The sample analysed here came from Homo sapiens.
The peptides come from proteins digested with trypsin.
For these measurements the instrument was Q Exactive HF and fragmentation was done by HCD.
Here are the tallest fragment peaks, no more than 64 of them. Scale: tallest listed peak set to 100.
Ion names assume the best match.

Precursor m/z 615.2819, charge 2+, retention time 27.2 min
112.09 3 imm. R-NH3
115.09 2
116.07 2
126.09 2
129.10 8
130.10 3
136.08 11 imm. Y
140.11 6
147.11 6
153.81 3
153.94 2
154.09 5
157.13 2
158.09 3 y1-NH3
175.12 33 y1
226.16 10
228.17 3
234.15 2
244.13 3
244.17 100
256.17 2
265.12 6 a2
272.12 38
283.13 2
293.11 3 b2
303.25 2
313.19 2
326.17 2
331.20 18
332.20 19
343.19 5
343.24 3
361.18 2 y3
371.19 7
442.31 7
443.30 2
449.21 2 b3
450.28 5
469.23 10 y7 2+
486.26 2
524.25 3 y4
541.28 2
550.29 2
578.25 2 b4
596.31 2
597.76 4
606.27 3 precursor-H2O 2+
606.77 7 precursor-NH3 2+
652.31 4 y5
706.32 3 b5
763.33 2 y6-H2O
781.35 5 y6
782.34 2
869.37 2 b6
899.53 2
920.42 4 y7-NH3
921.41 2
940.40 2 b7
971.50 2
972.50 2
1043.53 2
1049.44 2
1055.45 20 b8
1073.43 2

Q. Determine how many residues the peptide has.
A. Residues: 9.

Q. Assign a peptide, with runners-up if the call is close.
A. YEREQYADR [99%]

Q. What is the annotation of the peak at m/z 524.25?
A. The identity of the m/z 524.25 peak is y4: the last 4 residues (YADR), charge 1+.

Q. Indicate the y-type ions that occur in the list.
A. y1, y3, y4, y5, y6 and y7.